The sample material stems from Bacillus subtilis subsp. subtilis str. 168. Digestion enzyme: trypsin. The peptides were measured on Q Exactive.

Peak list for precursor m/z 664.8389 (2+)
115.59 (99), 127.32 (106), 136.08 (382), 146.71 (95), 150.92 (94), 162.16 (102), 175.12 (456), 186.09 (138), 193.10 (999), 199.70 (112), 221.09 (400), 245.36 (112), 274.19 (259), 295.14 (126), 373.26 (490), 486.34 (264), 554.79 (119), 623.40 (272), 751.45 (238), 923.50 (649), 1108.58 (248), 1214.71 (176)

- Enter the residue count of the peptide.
  12 residues long.

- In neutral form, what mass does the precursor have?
  Neutral mass: 1327.663 Da; formula: (m/z − 1.00728) × 2.

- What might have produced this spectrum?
  - GYGQGDQHIVVR (prob. 0.99)

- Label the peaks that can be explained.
  175.12 y1; 274.19 y2; 373.26 y3; 486.34 y4; 623.40 y5; 751.45 y6; 923.50 y8; 1108.58 y10; 554.79 y10 2+; 221.09 b2; 193.10 a2; 186.09 internal-GQ; 136.08 Y immonium

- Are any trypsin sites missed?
  The peptide contains none.

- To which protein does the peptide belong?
  Chaperone protein DnaJ (dnaJ, P17631), residues 320 to 331.